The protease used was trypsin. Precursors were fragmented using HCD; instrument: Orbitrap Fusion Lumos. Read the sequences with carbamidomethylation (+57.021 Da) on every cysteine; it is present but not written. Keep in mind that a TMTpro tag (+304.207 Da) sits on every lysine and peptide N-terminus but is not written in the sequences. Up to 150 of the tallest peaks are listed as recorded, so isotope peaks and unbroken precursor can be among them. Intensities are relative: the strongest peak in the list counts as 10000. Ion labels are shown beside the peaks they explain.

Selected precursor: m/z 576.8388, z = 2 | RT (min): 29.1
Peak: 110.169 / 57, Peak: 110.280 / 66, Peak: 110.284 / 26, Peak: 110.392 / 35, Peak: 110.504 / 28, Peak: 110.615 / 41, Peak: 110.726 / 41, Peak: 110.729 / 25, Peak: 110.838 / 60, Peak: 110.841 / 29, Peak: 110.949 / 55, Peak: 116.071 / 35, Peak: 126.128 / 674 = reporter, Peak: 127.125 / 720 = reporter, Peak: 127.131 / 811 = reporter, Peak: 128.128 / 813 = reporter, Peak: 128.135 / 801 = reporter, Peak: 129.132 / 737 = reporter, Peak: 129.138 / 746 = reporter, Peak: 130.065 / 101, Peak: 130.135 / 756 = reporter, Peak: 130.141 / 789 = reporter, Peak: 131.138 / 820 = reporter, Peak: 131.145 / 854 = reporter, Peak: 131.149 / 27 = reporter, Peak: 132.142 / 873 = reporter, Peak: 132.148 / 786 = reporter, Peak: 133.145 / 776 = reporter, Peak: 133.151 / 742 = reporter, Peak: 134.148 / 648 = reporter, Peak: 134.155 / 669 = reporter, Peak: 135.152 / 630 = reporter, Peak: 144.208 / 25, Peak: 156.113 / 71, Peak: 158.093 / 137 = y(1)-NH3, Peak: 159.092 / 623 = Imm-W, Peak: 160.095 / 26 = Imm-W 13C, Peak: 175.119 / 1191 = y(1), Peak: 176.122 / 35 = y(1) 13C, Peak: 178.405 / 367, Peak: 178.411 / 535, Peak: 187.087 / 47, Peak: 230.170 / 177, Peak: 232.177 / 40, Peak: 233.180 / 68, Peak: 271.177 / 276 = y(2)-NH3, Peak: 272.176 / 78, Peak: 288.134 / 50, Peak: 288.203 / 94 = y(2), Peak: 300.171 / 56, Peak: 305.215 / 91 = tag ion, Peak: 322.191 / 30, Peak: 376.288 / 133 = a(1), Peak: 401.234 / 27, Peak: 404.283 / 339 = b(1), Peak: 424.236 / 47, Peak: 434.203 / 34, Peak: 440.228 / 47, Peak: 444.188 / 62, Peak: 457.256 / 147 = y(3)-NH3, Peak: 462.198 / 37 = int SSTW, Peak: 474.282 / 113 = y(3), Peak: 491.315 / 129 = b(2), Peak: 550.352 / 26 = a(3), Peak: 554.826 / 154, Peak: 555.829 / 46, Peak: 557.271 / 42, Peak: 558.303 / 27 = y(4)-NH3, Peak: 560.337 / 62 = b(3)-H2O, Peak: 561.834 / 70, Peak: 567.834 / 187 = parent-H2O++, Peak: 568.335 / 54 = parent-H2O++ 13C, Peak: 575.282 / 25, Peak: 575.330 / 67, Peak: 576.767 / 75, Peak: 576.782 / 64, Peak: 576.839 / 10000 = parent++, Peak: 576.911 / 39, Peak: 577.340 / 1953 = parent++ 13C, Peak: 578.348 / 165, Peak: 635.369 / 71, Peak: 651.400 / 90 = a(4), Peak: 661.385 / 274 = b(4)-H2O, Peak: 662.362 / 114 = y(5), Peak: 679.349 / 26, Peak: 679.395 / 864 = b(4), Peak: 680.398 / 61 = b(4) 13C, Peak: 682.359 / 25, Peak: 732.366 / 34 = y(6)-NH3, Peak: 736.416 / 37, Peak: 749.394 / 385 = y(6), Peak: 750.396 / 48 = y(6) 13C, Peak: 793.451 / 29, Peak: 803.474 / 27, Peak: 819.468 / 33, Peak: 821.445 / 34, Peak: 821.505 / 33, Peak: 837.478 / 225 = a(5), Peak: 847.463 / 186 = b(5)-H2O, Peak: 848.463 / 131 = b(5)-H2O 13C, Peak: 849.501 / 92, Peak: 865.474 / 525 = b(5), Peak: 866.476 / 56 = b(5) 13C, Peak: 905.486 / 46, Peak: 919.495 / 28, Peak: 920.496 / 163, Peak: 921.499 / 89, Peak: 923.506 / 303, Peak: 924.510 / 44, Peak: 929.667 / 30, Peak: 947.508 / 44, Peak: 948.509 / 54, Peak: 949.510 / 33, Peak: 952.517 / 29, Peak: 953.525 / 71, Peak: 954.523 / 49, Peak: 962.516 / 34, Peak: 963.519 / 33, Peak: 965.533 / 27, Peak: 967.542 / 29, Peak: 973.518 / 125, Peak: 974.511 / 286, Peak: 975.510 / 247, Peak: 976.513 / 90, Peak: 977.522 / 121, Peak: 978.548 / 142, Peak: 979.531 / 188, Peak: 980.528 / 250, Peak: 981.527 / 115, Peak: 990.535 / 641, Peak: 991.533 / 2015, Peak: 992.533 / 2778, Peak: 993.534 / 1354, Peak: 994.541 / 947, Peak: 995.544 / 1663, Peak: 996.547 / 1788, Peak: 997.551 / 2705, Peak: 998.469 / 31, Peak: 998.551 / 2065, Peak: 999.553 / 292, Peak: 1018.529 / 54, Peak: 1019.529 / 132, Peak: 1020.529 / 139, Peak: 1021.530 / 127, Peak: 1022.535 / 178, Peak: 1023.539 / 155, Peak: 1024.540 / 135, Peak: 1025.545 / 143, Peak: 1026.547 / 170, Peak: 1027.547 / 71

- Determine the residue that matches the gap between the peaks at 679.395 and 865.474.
  The separation is 186.079, consistent with tryptophan (W) at residue mass 186.079.

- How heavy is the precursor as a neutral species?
  1151.663 Da [(m/z − 1.00728) × 2].

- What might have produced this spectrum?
  VSSTWLR
Confidence: high

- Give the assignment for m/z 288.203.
  m/z 288.203 is identified as y(2), representing the last 2 residues (LR), charge 1+.

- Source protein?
  Uncharacterized protein CXorf38 (CXorf38, Q8TB03), residues 173 to 179.

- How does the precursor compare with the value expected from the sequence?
  The deviation from the calculated m/z of 576.8385 is +0.6 ppm.

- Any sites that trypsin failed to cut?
  No missed sites.